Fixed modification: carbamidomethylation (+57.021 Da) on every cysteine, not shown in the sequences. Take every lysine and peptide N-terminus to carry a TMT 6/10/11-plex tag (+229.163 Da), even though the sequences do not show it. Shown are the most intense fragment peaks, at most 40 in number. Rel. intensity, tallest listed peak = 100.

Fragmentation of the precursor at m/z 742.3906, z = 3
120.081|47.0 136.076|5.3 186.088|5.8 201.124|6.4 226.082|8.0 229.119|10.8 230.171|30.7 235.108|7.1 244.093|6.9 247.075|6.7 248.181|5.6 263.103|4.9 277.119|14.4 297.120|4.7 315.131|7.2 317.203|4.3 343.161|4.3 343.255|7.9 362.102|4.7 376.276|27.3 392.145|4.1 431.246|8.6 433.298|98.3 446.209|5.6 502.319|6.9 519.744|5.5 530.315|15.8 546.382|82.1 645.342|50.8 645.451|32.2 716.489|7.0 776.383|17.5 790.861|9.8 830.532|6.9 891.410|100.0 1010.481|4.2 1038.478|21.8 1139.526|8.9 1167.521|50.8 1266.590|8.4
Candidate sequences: {"SNVDMDFEVENAVLGK": "almost certain"}
Mods: only the fixed ones; Monoisotopic mass: 2224.1451 Da; Precursor mass error: +2.2 ppm; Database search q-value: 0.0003; Protein: Coagulation factor XIII A chain (F13A1, P00488); Organism: Homo sapiens
Ion assignments:
| m/z | ion |
|---|---|
| 376.276 | y1 |
| 433.298 | y2 |
| 546.382 | y3 |
| 645.451 | y4 |
| 716.489 | y5 |
| 830.532 | y6 |
| 317.203 | b1 |
| 431.246 | b2 |
| 530.315 | b3 |
| 645.342 | b4 |
| 776.383 | b5 |
| 891.410 | b6 |
| 1038.478 | b7 |
| 1167.521 | b8 |
| 1266.590 | b9 |
| 502.319 | a3 |
| 1010.481 | a7 |
| 1139.526 | a8 |
| 186.088 | int(NA) |
| 201.124 | int(EV-CO) |
| 226.082 | int(EN-H2O) |
| 229.119 | int(EV) |
| 235.108 | int(DF-CO) |
| 244.093 | int(EN) |
| 247.075 | int(DM) |
| 263.103 | int(DF) |
| 277.119 | int(FE) |
| 297.120 | int(ENA-H2O) |
| 315.131 | int(ENA) |
| 343.161 | int(VEN) |
| 362.102 | int(DMD) |
| 392.145 | int(DFE) |
| 120.081 | imm F |
| 230.171 | intact tag |

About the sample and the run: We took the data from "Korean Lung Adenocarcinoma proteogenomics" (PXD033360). The sample material stems from Homo sapiens. The sample: material: lung tissue; clinical group: never-smoker lung adenocarcinoma without EGFR or ALK alteration; extract: tryptic peptides, high-pH reversed-phase fraction, global proteome; fraction: 5. Protein cleavage by trypsin. Note that the data were acquired on Q Exactive with HCD fragmentation.